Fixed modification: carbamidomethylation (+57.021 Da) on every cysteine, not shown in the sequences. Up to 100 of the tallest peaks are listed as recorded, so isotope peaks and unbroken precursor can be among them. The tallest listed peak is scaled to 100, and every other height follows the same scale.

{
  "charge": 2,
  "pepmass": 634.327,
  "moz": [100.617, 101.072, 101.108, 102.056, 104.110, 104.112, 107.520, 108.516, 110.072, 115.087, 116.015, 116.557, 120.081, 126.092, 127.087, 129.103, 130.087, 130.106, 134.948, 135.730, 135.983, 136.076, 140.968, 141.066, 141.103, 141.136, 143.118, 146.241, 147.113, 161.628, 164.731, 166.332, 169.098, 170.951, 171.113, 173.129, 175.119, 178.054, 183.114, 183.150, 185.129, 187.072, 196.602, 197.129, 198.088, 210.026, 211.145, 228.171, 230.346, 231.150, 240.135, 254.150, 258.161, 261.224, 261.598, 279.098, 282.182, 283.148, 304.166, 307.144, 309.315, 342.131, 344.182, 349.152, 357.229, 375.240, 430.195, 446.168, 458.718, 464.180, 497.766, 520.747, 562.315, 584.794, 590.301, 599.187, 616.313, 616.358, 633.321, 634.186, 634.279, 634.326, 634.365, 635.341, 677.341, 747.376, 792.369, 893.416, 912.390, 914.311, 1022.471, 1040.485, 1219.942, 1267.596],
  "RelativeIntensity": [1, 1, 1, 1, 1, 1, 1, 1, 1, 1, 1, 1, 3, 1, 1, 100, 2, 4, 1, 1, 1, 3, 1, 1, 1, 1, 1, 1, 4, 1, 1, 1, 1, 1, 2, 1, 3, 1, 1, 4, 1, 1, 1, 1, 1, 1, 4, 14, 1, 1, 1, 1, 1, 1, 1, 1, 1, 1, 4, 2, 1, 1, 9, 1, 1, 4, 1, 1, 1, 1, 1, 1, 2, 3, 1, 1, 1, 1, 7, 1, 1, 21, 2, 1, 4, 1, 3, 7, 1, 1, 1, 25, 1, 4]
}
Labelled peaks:
y1-H2O 129.103
y8 1040.485
prec++ 634.326
b2 228.171
y7 893.416
y5 677.341
y1-H2O isotope 130.106
b2-NH3 211.145
b3 375.240
y1 147.113
imm(F) 120.081
y9++ 584.794
y6 792.369
y4 562.315
y1-NH3 130.087
y2 307.144
y8-H2O 1022.471
y8++ 520.747
imm(K) 101.108
b3-H2O 357.229
Ranked matches:
#1 VKFTDDRVCK - confident, 99%
Mods: only the fixed ones
Chemical formula: C54H90N16O17S
Precursor neutral mass: 1266.639 Da

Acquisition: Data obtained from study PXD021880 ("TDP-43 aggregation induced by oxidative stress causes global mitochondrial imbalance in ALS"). The sample under study is from Mus musculus. The proteins were cleaved with trypsin. Acquisition instrument: Q Exactive HF. Multiply charged fragments may be listed at their singly charged m/z, since the data were charge-deconvoluted.